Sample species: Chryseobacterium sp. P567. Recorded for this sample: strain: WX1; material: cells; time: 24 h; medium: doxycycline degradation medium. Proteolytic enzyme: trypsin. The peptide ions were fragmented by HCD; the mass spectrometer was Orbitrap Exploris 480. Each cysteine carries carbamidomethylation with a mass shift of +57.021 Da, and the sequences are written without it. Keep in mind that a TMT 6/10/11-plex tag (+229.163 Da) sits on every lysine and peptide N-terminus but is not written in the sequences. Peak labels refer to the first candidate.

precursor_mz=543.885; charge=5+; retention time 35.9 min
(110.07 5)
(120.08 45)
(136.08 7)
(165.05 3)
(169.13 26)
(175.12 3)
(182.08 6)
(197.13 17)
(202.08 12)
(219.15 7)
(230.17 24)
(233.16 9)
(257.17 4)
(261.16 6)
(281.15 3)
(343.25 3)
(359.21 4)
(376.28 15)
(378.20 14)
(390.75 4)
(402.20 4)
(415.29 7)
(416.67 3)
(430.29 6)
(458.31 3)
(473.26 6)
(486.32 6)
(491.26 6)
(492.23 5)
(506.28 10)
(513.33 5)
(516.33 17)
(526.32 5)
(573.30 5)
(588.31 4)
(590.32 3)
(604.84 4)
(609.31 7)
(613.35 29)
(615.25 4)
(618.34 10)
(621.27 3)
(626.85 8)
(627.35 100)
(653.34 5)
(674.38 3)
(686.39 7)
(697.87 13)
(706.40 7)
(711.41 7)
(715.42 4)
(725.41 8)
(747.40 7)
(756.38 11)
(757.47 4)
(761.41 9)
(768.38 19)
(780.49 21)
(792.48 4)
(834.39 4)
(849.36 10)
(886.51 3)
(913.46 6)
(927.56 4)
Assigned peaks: 110.07 imm H; 120.08 imm F; 230.17 cleaved tag; 257.17 y2²⁺; 376.28 y1; 390.75 y5²⁺; 492.23 b2; 513.33 y2; 604.84 y9²⁺; 621.27 b3; 697.87 y11²⁺; 747.40 y12²⁺; 780.49 y5; 849.36 b5; 927.56 y6
Peptide call: DM[Oxidation]ENNILFVGEGSHFPGLHK
Reliability: confident, 99%
Elemental formula: C116[13C]8H189N29[15N]2O35S
Matched intensity: 26%
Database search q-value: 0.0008
Neutral mass: 2714.389 Da